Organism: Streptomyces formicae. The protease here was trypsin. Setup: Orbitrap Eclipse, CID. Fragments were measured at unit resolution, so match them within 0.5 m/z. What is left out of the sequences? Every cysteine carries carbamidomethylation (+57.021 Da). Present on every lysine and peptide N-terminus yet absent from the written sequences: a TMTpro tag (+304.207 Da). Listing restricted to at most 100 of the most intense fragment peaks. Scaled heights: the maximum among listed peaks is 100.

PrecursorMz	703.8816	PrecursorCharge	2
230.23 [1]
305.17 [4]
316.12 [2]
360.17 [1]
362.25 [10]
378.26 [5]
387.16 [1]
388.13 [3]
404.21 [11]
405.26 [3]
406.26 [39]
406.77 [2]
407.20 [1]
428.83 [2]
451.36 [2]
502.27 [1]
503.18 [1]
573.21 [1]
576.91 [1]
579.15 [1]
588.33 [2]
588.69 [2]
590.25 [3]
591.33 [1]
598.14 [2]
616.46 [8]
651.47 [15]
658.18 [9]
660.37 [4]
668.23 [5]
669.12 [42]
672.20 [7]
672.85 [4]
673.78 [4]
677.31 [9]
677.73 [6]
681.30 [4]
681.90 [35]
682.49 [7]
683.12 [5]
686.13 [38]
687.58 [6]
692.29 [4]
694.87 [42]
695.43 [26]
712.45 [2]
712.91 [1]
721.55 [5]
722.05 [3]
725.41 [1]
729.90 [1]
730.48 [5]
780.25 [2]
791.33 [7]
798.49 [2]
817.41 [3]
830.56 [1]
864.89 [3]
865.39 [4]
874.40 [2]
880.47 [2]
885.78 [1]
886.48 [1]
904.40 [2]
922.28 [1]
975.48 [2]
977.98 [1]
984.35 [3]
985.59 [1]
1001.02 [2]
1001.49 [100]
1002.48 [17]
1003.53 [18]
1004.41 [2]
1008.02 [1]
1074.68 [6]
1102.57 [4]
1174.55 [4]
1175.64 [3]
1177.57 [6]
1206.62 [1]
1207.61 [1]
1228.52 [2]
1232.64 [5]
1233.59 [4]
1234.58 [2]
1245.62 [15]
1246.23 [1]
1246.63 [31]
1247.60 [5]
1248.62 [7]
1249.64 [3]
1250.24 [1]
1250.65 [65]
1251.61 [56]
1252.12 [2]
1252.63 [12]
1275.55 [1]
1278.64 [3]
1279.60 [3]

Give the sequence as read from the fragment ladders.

The neutral mass is 1405.749 Da for the 2+ precursor at m/z 703.8816.

The y series goes from the C-terminus, and its starting value is water plus a proton (19.018):
y 404.21: +385.19 = an unresolved gap
y 590.25: +186.04 = possibly W, or A + D, or E + G, or S + V (order not shown)
y 677.31: +87.06 = S
y 791.33: +114.02 = N
y 1001.49: +210.16 = possibly L/I + P (order not shown)
Difference between MH+ and the last y ion: 405.27 = T with the terminal +304.21

b series | from N-terminus | start H+ (1.007):
b1 406.26: +405.25 = T with the terminal +304.21
b3 616.46: +210.20 = possibly L/I + P (order not shown)
b4 730.48: +114.02 = N
b5 817.41: +86.93 = S
b6 874.40: +56.99 = G
b7 1003.53: +129.13 = E
b8 1074.68: +71.15 = A
b9 1175.64: +100.96 = T
b10 1232.64: +57.00 = G
The gap from the last b ion to the whole peptide (MH+, less water) is 156.11, which corresponds to R

Sequence with mass gaps: T{210.20}NSGEATGR.

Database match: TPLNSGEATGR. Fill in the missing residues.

The gap of 210.20 is PL, calculated 210.137.
Total: 1405.749 Da calculated, 1405.749 Da from the precursor.

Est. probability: 99%
Matched peaks:
378.26 a1
404.21 y4
405.26 y4 M+1
406.26 b1
590.25 y6
591.33 y6 M+1
616.46 b3
660.37 y7-NH3
677.31 y7
694.87 p-H2O 2+
730.48 b4
791.33 y8
817.41 b5
874.40 b6
1001.49 y10
1002.48 y10 M+1
1003.53 b7
1004.41 b7 M+1
1074.68 b8
1175.64 b9
1232.64 b10
1233.59 b10 M+1